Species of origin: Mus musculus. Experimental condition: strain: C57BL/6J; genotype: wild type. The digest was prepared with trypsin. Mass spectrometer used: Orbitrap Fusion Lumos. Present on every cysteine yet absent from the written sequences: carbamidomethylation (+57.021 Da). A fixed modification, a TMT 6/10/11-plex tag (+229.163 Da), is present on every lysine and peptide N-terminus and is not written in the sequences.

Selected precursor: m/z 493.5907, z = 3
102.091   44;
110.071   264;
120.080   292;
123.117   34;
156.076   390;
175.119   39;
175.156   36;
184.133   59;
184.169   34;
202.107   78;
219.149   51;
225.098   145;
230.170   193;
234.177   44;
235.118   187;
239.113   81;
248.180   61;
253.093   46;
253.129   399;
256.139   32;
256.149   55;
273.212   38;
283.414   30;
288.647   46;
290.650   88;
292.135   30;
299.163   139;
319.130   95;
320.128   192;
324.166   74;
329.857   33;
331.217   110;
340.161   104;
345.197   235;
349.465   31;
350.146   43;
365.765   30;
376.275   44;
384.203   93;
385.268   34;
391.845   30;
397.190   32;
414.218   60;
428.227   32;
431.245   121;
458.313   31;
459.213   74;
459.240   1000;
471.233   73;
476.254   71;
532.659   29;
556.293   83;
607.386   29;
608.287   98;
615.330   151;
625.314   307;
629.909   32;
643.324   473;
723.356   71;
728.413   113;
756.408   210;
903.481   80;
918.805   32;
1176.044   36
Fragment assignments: y1 +H at 156.076, y2 +P at 253.129, y3 +S at 340.161, y4^2 +H at 239.113, y5^2 +V at 288.647, y6 +F at 723.356, b1 +D at 345.197, b2 +N at 459.240, b3 +P at 556.293, b4 +S at 643.324, b5 +I at 756.408, b6 +F at 903.481, y2-H2O at 235.118, y4-H2O at 459.213, b4-H2O at 625.314, a2 at 431.245, a4 at 615.330, a5 at 728.413, int. HS at 225.098, int. VHS at 324.166, int. FVH at 384.203, int. FVHS at 471.233, immonium H at 110.071, immonium F at 120.080, cleaved tag at 230.170
First choice: DNPSIFVHSPH [99%]
Molecular formula: C64[13C]4H100N17[15N]O19
Monoisotopic mass: 1477.7517 Da
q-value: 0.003
Protein match: Lipopolysaccharide-responsive and beige-like anchor protein (Lrba, Q9ESE1)
Organism: Mus musculus
Observed mass: 1477.750 Da
Peptide ends: one end was not made by the enzyme
Residues whose order the peaks leave open: none